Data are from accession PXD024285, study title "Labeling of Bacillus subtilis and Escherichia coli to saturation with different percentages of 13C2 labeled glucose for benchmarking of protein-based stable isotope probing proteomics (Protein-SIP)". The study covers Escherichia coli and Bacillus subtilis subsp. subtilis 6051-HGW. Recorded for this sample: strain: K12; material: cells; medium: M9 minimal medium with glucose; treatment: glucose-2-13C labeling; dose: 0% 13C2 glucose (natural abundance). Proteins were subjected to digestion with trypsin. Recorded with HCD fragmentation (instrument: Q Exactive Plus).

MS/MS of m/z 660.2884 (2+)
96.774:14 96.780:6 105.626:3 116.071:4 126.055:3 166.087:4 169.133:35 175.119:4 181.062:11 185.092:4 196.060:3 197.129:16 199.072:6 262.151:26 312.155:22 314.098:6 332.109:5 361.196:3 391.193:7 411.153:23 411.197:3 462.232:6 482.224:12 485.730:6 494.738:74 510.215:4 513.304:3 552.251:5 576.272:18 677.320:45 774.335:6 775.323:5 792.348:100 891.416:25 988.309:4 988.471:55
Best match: ESDPVDTNAESR 99%
Calculated mass: 1318.5637 Da | Precursor error: -1.1 ppm | Explained intensity: 87% | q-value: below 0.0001 | Source protein: Periplasmic beta-glucosidase (bglX, P33363) | Stretches of unproven order: E1-S2
Assigned peaks:
169.133  internal-PV-CO
175.119  y1
197.129  internal-PV
199.072  b2-H2O
262.151  y2
312.155  internal-DPV
314.098  b3-H2O
332.109  b3
391.193  y3
411.153  b4-H2O
462.232  y4
485.730  y9-H2O²⁺
494.738  y9²⁺
510.215  b5-H2O
552.251  y10²⁺
576.272  y5
677.320  y6
774.335  y7-H2O
775.323  y7-NH3
792.348  y7
891.416  y8
988.471  y9